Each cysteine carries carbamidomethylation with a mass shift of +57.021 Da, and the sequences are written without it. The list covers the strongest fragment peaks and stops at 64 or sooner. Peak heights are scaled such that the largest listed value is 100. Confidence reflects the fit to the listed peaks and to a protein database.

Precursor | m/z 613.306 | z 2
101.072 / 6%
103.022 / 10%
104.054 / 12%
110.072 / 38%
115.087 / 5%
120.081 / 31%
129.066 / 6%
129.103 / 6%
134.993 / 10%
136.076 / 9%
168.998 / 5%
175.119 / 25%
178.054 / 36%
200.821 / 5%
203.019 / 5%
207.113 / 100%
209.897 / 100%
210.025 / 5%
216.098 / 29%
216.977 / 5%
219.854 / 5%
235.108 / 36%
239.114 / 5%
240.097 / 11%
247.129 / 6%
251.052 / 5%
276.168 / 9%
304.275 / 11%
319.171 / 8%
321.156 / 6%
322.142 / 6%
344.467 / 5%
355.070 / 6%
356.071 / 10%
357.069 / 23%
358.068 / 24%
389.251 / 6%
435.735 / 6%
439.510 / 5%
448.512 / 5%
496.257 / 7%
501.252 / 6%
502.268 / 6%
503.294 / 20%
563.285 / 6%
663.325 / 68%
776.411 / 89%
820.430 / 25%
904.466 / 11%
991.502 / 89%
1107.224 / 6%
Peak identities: {"y1": 175.119, "y2": 276.168, "y3": 389.251, "y4": 503.294, "y5": 663.325, "y6": 776.411, "y7": 904.466, "y8": 991.502, "y8++": 496.257, "b2": 235.108, "b3": 322.142, "b5": 563.285, "a2": 207.113, "internal SQ": 216.098, "internal LCNL": 501.252, "Imm-Q": 101.072, "Imm-F": 120.081}
Peptide candidates:
* SFSQLCNLTR (high, 99%)
Chemical formula: C51H84N16O17S
Theoretical neutral mass: 1224.5921 Da
Matched intensity: 56%
Backbone bonds with an ion: 8 of 9

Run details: Sample from Homo sapiens. Deep site-specific mapping of SUMO2/3 acceptor lysines in human U2OS cells using a lysine-deficient (K0) SUMO enrichment strategy, with analysis of co-modification by phosphorylation and other PTMs. Replicate preparations in several series were analysed both unfractionated and as peptide fractions. The sample: strain: U2OS; material: cells; method: Q Exactive HF. Proteins were digested with trypsin. Peptide fragmentation: HCD.